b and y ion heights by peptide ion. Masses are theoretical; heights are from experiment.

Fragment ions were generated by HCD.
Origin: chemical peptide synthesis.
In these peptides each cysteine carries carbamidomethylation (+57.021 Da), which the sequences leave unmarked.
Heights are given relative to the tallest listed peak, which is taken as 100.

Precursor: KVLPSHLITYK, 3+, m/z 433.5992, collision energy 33
147.113; 59.5 = y1
228.171; 6.8 = b2
310.176; 54.3 = y2
331.703; 28.4 = b6++
341.255; 11.5 = b3
387.729; 40.0 = y6++
388.245; 23.6 = b7++
411.224; 54.3 = y3
431.245; 24.2 = y7++
438.307; 2.0 = b4
444.787; 2.5 = b8++
479.771; 100.0 = y8++
495.311; 1.5 = b9++
524.308; 44.1 = y4
525.340; 17.8 = b5
536.313; 19.3 = y9++
585.848; 1.5 = y10++
637.392; 33.3 = y5
662.398; 16.1 = b6
774.451; 14.4 = y6
861.483; 21.3 = y7
888.567; 0.8 = b8
958.536; 27.7 = y8
989.614; 0.9 = b9
1071.620; 0.8 = y9

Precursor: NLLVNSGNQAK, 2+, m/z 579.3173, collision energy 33
147.113; 11.2 = y1
218.150; 7.8 = y2
228.134; 86.8 = b2
341.218; 77.1 = b3
346.208; 8.0 = y3
440.287; 2.5 = b4
460.251; 9.9 = y4
517.273; 23.6 = y5
604.305; 41.8 = y6
718.348; 95.6 = y7
817.416; 100.0 = y8
930.500; 73.4 = y9
940.485; 3.3 = b9

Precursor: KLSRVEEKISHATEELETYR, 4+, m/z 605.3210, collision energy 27
175.119; 53.7 = y1
242.186; 16.9 = b2
338.182; 13.3 = y2
436.586; 25.2 = b11+++
439.230; 52.3 = y3
460.265; 54.9 = b12+++
493.947; 43.5 = b13+++
536.962; 58.4 = b14+++
568.273; 87.4 = y4
569.285; 30.0 = y14+++
579.976; 58.7 = b15+++
654.375; 29.3 = b11++
660.685; 19.0 = b17+++
681.357; 55.0 = y5
726.366; 52.6 = y18+++
764.061; 100.0 = y19+++
810.399; 36.7 = y6
869.460; 27.7 = b15++
939.442; 32.7 = y7
1040.490; 29.8 = y8

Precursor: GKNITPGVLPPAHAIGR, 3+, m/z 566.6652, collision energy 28
175.119; 0.8 = y1
186.124; 16.3 = b2
232.140; 1.2 = y2
277.164; 4.6 = y5++
300.167; 5.7 = b3
345.224; 1.8 = y3
361.209; 7.3 = y7++
384.224; 6.7 = b8++
409.735; 100.0 = y8++
413.251; 7.6 = b4
416.262; 3.8 = y4
440.766; 2.8 = b9++
466.277; 6.9 = y9++
489.293; 1.6 = b10++
514.298; 10.2 = b5
544.322; 2.0 = y11++
553.320; 6.9 = y5
592.849; 42.1 = y12++
611.351; 0.7 = b6
624.358; 4.0 = y6
641.867; 0.5 = b13++
643.372; 19.1 = y13++
668.373; 4.4 = b7
699.914; 2.0 = y14++
721.410; 30.1 = y7
756.936; 4.9 = y15++
767.441; 19.7 = b8
818.463; 81.0 = y8
880.525; 19.6 = b9
931.547; 8.8 = y9
1087.637; 2.2 = y11
1145.668; 1.4 = b12
1184.690; 6.3 = y12

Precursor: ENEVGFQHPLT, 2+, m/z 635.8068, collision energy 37
120.066; 8.1 = y1
233.150; 8.1 = y2
244.093; 100.0 = b2
330.202; 76.0 = y3
373.135; 64.2 = b3
467.261; 47.7 = y4
471.209; 15.6 = b8++
472.204; 1.4 = b4
529.225; 1.2 = b5
595.320; 10.9 = y5
742.388; 10.6 = y6
799.410; 86.1 = y7
898.478; 24.4 = y8
941.411; 1.3 = b8
1027.521; 6.1 = y9